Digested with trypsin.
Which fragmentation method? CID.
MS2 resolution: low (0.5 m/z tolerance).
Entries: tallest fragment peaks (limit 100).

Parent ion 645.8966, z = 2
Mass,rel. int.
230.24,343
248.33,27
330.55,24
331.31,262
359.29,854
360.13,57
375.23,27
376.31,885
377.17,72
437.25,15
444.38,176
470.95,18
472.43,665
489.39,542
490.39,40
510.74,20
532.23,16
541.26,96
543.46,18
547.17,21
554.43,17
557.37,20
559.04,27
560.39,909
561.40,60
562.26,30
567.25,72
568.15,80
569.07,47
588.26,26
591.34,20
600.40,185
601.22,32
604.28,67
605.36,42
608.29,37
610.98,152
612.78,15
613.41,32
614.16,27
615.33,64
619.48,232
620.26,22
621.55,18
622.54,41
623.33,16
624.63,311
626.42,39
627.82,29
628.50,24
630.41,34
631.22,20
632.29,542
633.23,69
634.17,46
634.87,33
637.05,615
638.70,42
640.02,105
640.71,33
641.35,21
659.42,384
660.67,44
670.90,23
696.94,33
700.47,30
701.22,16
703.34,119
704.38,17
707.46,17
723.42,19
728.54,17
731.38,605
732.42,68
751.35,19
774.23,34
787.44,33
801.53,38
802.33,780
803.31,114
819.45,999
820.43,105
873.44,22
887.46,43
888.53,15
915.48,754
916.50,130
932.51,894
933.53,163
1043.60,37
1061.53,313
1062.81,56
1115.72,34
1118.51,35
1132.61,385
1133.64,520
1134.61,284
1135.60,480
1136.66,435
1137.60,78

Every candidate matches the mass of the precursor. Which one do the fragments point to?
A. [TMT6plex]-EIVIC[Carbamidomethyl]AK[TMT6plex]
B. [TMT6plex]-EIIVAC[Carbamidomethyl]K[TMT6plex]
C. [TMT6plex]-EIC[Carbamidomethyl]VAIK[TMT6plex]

C, i.e. [TMT6plex]-EIC[Carbamidomethyl]VAIK[TMT6plex].

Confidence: 99%
Assigned peaks: a1 = 331.31, b1 = 359.29, b1 M+1 = 360.13, y1 = 376.31, y1 M+1 = 377.17, a2 = 444.38, y2 = 489.39, y2 M+1 = 490.39, y3 = 560.39, y3 M+1 = 561.40, a3 = 604.28, b3 = 632.29, b3 M+1 = 633.23, p-H2O^2 = 637.05, y4 = 659.42, a4 = 703.34, b4 = 731.38, b4 M+1 = 732.42, b5 = 802.33, b5 M+1 = 803.31, y5 = 819.45, y5 M+1 = 820.43, a6 = 887.46, b6 = 915.48, b6 M+1 = 916.50, y6 = 932.51, y6 M+1 = 933.53